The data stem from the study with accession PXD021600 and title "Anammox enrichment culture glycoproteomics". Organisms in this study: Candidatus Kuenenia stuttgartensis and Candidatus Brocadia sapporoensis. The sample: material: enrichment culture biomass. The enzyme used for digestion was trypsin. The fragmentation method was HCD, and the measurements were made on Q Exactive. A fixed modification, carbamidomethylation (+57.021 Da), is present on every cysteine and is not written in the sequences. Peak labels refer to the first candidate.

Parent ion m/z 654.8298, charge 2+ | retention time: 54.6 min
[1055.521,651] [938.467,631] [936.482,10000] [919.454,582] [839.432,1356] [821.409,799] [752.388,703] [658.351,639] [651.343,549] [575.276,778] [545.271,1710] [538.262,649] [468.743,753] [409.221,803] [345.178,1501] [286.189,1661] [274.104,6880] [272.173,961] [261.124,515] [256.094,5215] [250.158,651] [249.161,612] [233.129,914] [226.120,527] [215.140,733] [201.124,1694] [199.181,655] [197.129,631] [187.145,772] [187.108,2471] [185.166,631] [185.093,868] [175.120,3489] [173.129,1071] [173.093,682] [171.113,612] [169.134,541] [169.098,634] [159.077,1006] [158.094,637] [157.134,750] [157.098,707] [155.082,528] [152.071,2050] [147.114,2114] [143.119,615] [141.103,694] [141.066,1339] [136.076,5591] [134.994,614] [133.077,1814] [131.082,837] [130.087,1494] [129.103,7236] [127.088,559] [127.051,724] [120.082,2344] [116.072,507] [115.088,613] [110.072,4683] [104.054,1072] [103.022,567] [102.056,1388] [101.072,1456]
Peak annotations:
175.120 → y1
409.221 → y3
538.262 → y4
651.343 → y5
752.388 → y6
839.432 → y7
936.482 → y8
468.743 → y8^2
159.077 → b2
274.104 → b3
158.094 → y1-17
821.409 → y7-18
919.454 → y8-17
141.066 → b2-18
256.094 → b3-18
131.082 → a2
157.098 → internal PS-28
169.134 → internal VP-28
185.093 → internal PS
187.145 → internal TL-28
197.129 → internal VP
215.140 → internal TL
102.056 → immonium E
136.076 → immonium Y
Proposed sequence: ASDVPSTLEAYR (0.99)
Modified residues: none
Mass error: +7.1 ppm
Bond coverage: 9 of 11
Neutral mass: 1307.645 Da